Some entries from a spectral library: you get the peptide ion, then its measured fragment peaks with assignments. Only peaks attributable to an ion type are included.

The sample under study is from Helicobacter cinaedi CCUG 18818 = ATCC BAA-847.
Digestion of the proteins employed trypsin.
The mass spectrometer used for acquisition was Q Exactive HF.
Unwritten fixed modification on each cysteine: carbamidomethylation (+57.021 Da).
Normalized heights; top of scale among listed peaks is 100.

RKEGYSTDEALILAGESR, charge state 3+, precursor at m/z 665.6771
632.337 [100] [y6]
519.252 [73] [y5]
745.421 [62] [y7]
569.262 [37] [b10^2+]
448.216 [36] [y4]
262.151 [27] [y2]
858.504 [24] [y8]
625.805 [24] [b11^2+]
469.222 [23] [b8^2+]
1250.603 [22] [b11]
1137.520 [22] [b10]
136.076 [19] [imm(Y)]
533.744 [12] [b9^2+]
937.437 [11] [b8]
1222.613 [11] [a11]
560.257 [11] [b10-H2O^2+]
199.180 [10] [internal LI-CO]
1066.479 [10] [b9]
175.119 [10] [y1]
929.541 [9] [y9]
1109.523 [7] [a10]
634.333 [7] [b5]
616.798 [7] [b11-H2O^2+]
217.081 [7] [internal TD]
245.078 [6] [internal DE]
316.115 [6] [internal DEA]
245.125 [6] [y2-NH3]
157.133 [6] [internal AL-CO]
227.176 [6] [internal LI]
502.230 [5] [y5-NH3]
682.342 [5] [b12^2+]
804.397 [5] [b7-H2O]
185.129 [4] [internal AL]
1363.694 [4] [b12]
524.741 [4] [b9-H2O^2+]
1058.581 [4] [y10]
721.366 [4] [b6]
919.420 [4] [b8-H2O]
Confidence in the match: confident